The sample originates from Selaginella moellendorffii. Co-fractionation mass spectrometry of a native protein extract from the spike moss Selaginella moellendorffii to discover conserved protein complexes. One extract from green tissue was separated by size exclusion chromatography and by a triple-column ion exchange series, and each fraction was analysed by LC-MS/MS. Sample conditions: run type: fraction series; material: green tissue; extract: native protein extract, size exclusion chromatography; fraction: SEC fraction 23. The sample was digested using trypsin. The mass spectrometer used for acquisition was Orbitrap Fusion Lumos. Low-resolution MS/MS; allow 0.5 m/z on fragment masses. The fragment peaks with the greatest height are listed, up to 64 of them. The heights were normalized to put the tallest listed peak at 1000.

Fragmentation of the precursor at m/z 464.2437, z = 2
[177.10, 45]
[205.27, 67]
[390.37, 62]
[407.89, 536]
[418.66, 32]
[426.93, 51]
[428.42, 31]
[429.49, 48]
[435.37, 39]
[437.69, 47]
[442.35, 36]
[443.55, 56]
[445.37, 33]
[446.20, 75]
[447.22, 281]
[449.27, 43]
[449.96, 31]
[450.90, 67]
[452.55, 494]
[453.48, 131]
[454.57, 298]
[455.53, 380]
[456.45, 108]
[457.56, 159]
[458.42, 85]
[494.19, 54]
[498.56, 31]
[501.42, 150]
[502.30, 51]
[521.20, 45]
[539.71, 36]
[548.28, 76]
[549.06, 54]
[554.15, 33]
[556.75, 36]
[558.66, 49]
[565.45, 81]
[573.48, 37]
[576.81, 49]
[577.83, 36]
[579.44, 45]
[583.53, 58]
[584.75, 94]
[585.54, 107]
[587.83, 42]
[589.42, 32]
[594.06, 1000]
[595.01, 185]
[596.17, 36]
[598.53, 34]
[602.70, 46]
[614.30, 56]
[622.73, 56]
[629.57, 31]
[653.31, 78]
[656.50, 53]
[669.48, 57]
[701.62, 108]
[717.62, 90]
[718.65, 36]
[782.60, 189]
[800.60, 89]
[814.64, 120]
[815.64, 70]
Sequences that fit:
1. IPDQETPK 0.90
Modified residues: none | Molecular formula: C40H66N10O15 | Calculated mass: 926.4709 Da | Precursor mass error: +2.1 ppm | Neutral mass: 926.473 Da
Peaks accounted for: y6 at 717.62; y7 at 814.64; y7++ at 407.89; b4 at 454.57; b5 at 583.53; y4-NH3 at 457.56; y5-NH3 at 585.54; b5-H2O at 565.45; precursor-H2O++ at 455.53; y6 13C at 718.65; y7 13C at 815.64